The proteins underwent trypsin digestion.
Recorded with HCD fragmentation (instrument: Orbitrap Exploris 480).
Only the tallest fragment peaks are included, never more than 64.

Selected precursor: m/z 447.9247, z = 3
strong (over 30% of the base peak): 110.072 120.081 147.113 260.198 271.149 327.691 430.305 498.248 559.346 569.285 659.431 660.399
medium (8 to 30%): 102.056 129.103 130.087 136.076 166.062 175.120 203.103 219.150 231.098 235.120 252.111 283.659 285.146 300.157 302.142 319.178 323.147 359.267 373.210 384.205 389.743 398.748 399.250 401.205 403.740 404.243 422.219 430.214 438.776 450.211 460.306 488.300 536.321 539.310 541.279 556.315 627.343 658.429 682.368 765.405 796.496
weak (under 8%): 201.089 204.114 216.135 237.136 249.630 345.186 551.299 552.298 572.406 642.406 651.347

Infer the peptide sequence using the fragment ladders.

From precursor m/z 447.9247 and charge 3+, the neutral mass comes to 1340.752 Da.

Starting from water plus a proton (19.018), the y series reads from the C-terminus:
y1 147.113: +128.095 = K
y2 260.198: +113.085 = L/I
y3 359.267: +99.069 = V
y4 430.305: +71.038 = A
y5 559.346: +129.041 = E
y6 660.399: +101.053 = T
Last y ion to whole peptide (MH+): 681.36 = an unassigned stretch

b fragments, read from the N-terminus, starting with one proton (1.007):
b ion 384.205: +383.198 = an unassigned stretch
b ion 498.248: +114.043 = N
b ion 569.285: +71.037 = A
b ion 682.368: +113.083 = L/I

That gives [gap 383.198]NALTEAVLK; these steps do not settle the rest. I and L are not distinguished.

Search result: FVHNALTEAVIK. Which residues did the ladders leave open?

FVH accounts for the 383.198 gap (calc. 383.196).
The peptide's calculated mass is 1340.745 Da.

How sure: very strong
Ions assigned: 102.056 -> immonium E; 110.072 -> immonium H; 120.081 -> immonium F; 129.103 -> y1-H2O; 130.087 -> y1-NH3; 147.113 -> y1; 201.089 -> EA internal; 203.103 -> TE-CO internal; 219.150 -> a2; 231.098 -> TE internal; 237.136 -> VH internal; 249.630 -> b4++; 252.111 -> HN internal; 260.198 -> y2; 285.146 -> b5++; 300.157 -> EAV internal; 323.147 -> HNA internal; 359.267 -> y3; 384.205 -> b3; 401.205 -> TEAV internal; 422.219 -> VHNA internal; 430.305 -> y4; 498.248 -> b4; 539.310 -> y10-H2O++; 559.346 -> y5; 569.285 -> b5; 660.399 -> y6; 682.368 -> b6; 765.405 -> b7-H2O